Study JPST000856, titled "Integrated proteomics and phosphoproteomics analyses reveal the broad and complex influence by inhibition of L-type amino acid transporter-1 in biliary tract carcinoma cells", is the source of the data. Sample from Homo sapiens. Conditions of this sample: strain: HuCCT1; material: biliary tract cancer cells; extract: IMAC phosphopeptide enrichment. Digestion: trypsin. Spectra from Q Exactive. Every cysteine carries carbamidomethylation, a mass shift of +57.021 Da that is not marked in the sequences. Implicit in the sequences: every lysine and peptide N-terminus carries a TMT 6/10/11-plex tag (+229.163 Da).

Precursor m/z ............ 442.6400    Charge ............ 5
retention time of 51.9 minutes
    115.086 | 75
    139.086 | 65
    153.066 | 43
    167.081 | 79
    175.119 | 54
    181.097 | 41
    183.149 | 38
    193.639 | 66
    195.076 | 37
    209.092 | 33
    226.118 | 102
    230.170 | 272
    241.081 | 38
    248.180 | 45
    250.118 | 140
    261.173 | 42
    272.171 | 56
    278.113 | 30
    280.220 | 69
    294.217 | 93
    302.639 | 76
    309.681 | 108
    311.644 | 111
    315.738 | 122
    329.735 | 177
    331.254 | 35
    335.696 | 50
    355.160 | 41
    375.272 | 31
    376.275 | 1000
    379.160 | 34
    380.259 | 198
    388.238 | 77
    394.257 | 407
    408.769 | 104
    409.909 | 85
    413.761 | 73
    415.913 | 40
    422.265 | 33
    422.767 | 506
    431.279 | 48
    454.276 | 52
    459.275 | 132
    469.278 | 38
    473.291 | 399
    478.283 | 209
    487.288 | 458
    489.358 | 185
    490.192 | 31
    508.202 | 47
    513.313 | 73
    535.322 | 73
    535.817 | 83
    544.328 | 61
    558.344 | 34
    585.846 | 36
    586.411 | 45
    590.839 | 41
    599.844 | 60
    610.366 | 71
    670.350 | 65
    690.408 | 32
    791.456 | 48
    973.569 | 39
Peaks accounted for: 376.275 = y1, 489.358 = y2, 586.411 = y3, 294.217 = b1²⁺, 329.735 = b2²⁺, 394.257 = b3²⁺, 422.767 = b4²⁺, 973.569 = b5, 487.288 = b5²⁺, 535.817 = b6²⁺, 599.844 = b7²⁺, 413.761 = b4-H2O²⁺, 478.283 = b5-H2O²⁺, 590.839 = b7-H2O²⁺, 226.118 = PQ internal, 355.160 = EPQ internal, 230.170 = tag ion
Candidate sequences:
1. KAEGEPQEES[Phospho]PLK | very strong, 99%
Elemental formula: C85[13C]12H161N19[15N]3O33P | Precursor mass error: -0.5 ppm | Share of listed intensity explained: 54% | Backbone bonds with an ion: 10 of 12 | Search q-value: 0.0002 | From protein: Bcl-2-associated transcription factor 1 (BCLAF1, Q9NYF8) | Taxon: Homo sapiens | Measured neutral mass: 2208.164 Da